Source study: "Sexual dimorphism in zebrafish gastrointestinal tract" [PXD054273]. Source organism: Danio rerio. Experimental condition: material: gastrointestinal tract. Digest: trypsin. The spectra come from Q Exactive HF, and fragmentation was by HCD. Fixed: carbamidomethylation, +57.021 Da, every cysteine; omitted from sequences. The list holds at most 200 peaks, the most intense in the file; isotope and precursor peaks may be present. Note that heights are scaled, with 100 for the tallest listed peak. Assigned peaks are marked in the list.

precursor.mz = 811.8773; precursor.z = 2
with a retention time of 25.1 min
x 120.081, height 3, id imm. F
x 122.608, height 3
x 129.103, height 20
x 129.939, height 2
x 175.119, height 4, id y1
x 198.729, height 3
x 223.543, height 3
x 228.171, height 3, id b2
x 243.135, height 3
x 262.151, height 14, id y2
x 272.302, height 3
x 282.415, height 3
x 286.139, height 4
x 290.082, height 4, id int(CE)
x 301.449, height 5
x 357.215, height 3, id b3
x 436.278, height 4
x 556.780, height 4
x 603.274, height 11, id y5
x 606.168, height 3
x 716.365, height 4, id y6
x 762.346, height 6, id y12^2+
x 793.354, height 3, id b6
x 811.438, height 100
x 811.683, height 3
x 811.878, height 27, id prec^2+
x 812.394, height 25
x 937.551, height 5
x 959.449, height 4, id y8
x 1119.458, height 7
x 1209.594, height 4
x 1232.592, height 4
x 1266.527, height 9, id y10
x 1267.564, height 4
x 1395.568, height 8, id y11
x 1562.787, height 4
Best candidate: VKEFCENLPEDSR (confidence 99%)
Modified residues: only the fixed ones
Molecular formula: C68H107N19O25S
Calculated monoisotopic mass: 1621.7406 Da
Error: -0.4 ppm
Intensity explained: 33%
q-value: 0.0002
Protein match: Protein phosphatase 2, regulatory subunit A, beta a (ppp2r1ba, A5PMV7)
Position in protein: 306-318
Organism: Danio rerio
Precursor neutral mass: 1621.740 Da